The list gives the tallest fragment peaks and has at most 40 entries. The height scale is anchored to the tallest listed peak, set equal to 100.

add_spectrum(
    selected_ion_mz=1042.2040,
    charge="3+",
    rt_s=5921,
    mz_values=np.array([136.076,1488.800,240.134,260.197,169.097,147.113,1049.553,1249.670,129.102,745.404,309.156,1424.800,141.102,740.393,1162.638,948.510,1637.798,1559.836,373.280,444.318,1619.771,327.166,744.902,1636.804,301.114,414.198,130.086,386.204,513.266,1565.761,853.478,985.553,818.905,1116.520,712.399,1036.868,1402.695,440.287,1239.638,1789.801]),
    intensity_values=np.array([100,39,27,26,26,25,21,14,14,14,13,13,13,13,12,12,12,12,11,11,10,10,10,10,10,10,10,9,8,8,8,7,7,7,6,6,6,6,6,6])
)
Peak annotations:
y1	147.113
y2	260.197
y3	373.280
y4	444.318
y8	948.510
y9	1049.553
y10	1162.638
y11	1249.670
y14	1488.800
y14^2	744.902
y15	1559.836
b4	301.114
b5	414.198
b6	513.266
b8	740.393
b9	853.478
b14	1239.638
b15	1402.695
b16	1565.761
b17	1636.804
y1-18	129.102
y1-17	130.086
y9-64	985.553
y14-64	1424.800
b17-17	1619.771
a5	386.204
a8	712.399
internal AP-28	141.102
internal AP	169.097
internal APA	240.134
internal PAAS	327.166
internal IVNL	440.287
imm Y	136.076
y14^2 13C	745.404
b17 13C	1637.798
Proposed peptide: GGGEIVNLLGNGSAYYAPAASLTEM(ox)VEAILK
Chance of being right: 99%
PTMs: oxidation on M25
Formula: C138H222N34O46S
Precursor error: +3.3 ppm
Intensity explained: 93%
Source protein: Malate dehydrogenase (mdh, P49814)
Protein positions: 217-247
Taxon: Bacillus subtilis
Residues the ladder does not order: G1-E4, N7-L8, G10-A14, P18-A20, E24-E27

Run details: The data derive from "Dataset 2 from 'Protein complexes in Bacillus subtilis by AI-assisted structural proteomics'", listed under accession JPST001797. The sample originates from Bacillus subtilis subsp. subtilis str. 168. In-cell DSSO crosslinking, lysis, insoluble debris fraction, tryptic digestion, SCX enrichment/fractionation then peptide SEC; LC-MS/MS on Q Exactive HF with Ultimate 3000 UHPLC. Recorded for this sample: strain: 168; material: cell debris (insoluble fraction); treatment: in-cell crosslinking with DSSO; fraction: SCX 7, SEC 7. The digest was prepared with trypsin. Instrument = Q Exactive HF.